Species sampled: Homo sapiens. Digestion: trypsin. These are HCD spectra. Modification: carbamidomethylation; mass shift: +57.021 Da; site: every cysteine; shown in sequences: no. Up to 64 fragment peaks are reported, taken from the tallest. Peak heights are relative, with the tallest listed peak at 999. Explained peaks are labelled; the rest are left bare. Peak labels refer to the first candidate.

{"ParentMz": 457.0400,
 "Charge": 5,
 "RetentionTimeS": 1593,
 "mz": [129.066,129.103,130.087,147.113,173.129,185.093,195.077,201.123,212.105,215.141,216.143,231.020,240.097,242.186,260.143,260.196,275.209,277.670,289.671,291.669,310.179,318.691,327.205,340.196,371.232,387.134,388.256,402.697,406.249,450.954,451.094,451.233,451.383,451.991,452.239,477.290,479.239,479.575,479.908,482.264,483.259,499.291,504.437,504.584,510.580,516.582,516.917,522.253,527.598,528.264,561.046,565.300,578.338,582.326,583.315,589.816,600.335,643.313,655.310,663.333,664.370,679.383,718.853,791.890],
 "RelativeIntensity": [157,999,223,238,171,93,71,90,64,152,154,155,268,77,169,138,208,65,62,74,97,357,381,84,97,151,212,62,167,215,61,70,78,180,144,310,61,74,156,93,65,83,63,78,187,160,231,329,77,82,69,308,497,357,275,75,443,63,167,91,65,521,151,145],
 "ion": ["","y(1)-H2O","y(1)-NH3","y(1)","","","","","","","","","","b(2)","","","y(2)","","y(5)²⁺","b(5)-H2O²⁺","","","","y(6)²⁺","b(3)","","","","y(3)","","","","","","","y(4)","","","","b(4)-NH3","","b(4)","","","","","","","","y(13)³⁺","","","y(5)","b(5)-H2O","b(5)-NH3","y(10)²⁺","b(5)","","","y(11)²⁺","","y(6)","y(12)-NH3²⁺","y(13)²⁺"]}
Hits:
#1 KLEQTVEQM[+15.9949]KQNETTAMKK (secure, 99%)
Calculated monoisotopic mass: 2280.1454 Da; Mass error: +8.0 ppm; Protein match: Calcium-binding and coiled-coil domain-containing protein 2 (CALCOCO2, Q13137); Species: Homo sapiens; Neutral mass: 2280.164 Da; Order not fixed by the main ion series: K1-L2, E7-Q8, K10-E13